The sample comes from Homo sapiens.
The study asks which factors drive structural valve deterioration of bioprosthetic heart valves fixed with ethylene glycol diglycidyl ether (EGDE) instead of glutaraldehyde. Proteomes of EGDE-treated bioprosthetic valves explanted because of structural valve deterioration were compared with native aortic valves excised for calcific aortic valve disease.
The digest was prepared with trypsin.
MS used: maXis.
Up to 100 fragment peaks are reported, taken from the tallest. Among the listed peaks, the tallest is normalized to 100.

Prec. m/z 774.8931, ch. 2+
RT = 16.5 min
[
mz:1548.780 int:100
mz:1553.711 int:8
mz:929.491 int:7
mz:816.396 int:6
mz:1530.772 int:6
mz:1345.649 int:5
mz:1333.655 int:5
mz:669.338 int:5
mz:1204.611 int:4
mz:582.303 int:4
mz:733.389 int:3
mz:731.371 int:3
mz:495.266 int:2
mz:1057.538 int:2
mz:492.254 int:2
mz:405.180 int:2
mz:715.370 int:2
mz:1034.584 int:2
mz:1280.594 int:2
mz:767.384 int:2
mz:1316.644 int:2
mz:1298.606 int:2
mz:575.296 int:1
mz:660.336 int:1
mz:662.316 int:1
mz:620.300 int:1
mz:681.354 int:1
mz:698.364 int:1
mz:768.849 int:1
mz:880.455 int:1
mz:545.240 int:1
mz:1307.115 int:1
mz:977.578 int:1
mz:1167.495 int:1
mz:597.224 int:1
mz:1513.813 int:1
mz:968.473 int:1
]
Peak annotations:
- 405.180: EFQ internal
- 492.254: b4
- 495.266: y4
- 582.303: y5
- 620.300: b5
- 669.338: y6
- 715.370: b6-H2O
- 731.371: y12^2
- 733.389: b6
- 816.396: y7
- 880.455: b7
- 929.491: y8
- 1057.538: y9
- 1204.611: y10
- 1316.644: y11-NH3
- 1333.655: y11
- 1345.649: b11
- 1548.780: precursor
Peptide matches:
* SKEFQLFSSPH[Carbamidomethyl]GK, probability 0.70
Observed mass: 1547.772 Da